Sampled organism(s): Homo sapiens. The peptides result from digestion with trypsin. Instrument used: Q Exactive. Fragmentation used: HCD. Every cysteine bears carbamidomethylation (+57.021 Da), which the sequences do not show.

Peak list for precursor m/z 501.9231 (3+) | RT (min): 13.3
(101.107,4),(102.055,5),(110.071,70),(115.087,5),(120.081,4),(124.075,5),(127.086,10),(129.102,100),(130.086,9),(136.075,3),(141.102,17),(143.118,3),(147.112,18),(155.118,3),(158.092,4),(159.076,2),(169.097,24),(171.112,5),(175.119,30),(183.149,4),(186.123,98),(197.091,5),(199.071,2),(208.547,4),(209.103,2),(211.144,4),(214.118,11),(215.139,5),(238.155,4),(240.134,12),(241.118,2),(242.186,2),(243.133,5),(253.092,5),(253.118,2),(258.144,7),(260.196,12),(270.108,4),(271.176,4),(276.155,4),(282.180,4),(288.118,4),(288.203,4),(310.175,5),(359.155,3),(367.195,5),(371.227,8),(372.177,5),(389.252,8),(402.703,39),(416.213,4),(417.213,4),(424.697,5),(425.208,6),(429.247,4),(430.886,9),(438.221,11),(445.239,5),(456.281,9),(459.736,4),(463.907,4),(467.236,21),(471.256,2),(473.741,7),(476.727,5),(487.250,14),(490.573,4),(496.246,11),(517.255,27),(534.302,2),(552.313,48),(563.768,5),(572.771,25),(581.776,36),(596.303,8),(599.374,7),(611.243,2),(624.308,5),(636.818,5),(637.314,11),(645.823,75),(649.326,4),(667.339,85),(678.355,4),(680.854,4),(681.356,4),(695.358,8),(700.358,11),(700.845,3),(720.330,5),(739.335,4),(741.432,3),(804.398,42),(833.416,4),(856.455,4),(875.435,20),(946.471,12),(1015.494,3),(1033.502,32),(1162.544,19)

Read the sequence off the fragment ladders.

Precursor at m/z 501.9231 and 3+, hence neutral mass 1502.747 Da.

y series | from C-terminus | start H2O + H+ (19.018):
y1 175.119: +156.101 = R
y2 288.203: +113.084 = L/I
y3 389.252: +101.049 = T
y4 552.313: +163.061 = Y
y5 667.339: +115.026 = D
y6 804.398: +137.059 = H
y7 875.435: +71.037 = A
y8 946.471: +71.036 = A
y9 1033.502: +87.031 = S
y10 1162.544: +129.042 = E
From the last y ion to the intact peptide (MH+): 341.21 = a stretch that the mass alone does not identify

Reading from the N-terminal end, the b series starts at a proton (1.007):
b2 214.118: +213.111 = a gap that may be G + R, or N + V (this step gives no order)
b4 471.256: +257.138 = a gap that may be E + K, or R + T (this step gives no order)
b? 700.358: +229.102 = a gap that may be Q + T (this step gives no order)

Between the cleavages of b 214.118 and y 1162.544, by the precursor mass: 128.10 = K

Together the steps give <gap 213.111>KESAAHDYTLR, with each open stretch written as its mass. L stands for leucine or isoleucine, which have the same mass.

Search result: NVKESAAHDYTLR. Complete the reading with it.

213.111 Da is NV, whose residues add up to 213.111.
Its calculated mass is 1502.748 Da, and the precursor gives 1502.747.

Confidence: very high
Labelled peaks: 175.12 [y1 +R] | 288.20 [y2 +L] | 389.25 [y3 +T] | 552.31 [y4 +Y] | 667.34 [y5 +D] | 804.40 [y6 +H] | 402.70 [y6^2+] | 875.44 [y7 +A] | 438.22 [y7^2+] | 946.47 [y8 +A] | 473.74 [y8^2+] | 1033.50 [y9 +S] | 517.26 [y9^2+] | 1162.54 [y10 +E] | 581.78 [y10^2+] | 645.82 [y11^2+ +K] | 430.89 [y11^3+] | 695.36 [y12^2+ +V] | 463.91 [y12^3+] | 214.12 [b2 +NV] | 471.26 [b4 +KE] | 700.36 [b7 +SAA] | 476.73 [b9^2+ +HD] | 158.09 [y1-17] | 271.18 [y2-17] | 534.30 [y4-18] | 649.33 [y5-18] | 1015.49 [y9-18] | 572.77 [y10-18^2+] | 636.82 [y11-18^2+] | 637.31 [y11-17^2+] | 197.09 [b2-17] | 186.12 [a2] | 496.25 [parent-17^3+] | 159.08 [int SA] | 209.10 [int AH] | 215.14 [int TL] | 240.13 [int KE-18] | 253.09 [int HD] | 258.14 [int KE] | 270.11 [int ESA-18] | 288.12 [int ESA] | 359.16 [int ESAA] | 416.21 [int KESA] | 101.11 [immonium K] | 102.06 [immonium E] | 110.07 [immonium H] | 136.08 [immonium Y]